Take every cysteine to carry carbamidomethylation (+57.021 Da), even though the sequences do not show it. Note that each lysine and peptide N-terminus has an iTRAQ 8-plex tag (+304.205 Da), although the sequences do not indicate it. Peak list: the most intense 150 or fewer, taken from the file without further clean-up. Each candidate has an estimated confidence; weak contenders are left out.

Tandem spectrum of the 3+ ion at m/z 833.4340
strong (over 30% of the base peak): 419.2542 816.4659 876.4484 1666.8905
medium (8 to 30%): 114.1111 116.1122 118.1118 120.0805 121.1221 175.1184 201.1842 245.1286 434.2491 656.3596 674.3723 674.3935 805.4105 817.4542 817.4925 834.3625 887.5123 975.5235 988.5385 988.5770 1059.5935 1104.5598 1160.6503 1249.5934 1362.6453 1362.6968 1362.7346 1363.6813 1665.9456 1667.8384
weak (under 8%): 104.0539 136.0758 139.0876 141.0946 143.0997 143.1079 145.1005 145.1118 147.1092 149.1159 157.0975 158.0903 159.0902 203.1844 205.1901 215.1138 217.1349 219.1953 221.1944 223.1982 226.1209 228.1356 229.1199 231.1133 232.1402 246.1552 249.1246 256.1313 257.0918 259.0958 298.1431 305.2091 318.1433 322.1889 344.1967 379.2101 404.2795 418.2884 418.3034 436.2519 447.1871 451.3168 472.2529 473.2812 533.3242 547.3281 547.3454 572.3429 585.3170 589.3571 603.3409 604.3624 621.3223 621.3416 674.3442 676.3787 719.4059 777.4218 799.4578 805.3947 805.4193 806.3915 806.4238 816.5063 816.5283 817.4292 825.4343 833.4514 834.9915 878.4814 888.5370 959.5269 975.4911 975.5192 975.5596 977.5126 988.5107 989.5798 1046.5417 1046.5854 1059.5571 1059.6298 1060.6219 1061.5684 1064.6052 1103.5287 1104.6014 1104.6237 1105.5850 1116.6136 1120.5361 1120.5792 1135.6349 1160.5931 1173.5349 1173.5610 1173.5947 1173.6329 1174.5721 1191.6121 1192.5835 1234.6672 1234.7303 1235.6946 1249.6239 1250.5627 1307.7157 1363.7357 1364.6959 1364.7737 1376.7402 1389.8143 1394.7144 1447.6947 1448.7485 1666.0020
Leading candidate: NPSAMAVESFTATAPFVQIGR
Certainty: 0.99
Mods: only the fixed ones | Formula: C104[13C]7H176N29[15N]O33S | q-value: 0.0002 | Protein's organism: Felis catus | Measured neutral mass: 2497.280 Da | Order taken from the database: P2-S3, Q18-I19
Fragment ions: b6 876.4484, y7 816.4659, b1 419.2542, b4 674.3723, y9 988.5385, tag reporter 114.1111, tag reporter 121.1221, tag reporter 118.1118, y8 887.5123, tag reporter 116.1122, y11 1160.6503, b7 975.5235, y10 1059.5935, y1 175.1184, b8 1104.5598, b4-18 656.3596, cleaved tag 305.2091, b9-18 1173.5947, y4 473.2812, internal PFVQ 472.2529, internal PFV 344.1967, b5 isotope 806.4238, b5 805.4193, y5 572.3429, y2 232.1402, b3-18 585.3170, b3 603.3409, y12 1307.7157, y1-17 158.0903, imm. M 104.0539, y7-17 799.4578, y13 1394.7144, y6 719.4059, y2-17 215.1138, a5 777.4218, y13-18 1376.7402, b9 1191.6121

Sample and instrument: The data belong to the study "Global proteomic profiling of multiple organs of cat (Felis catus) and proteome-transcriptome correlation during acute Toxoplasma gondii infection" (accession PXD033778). organism=Felis catus. Conditions of this sample: time: 7 days post-infection. Proteins were digested with trypsin. Spectra were acquired on TripleTOF 5600.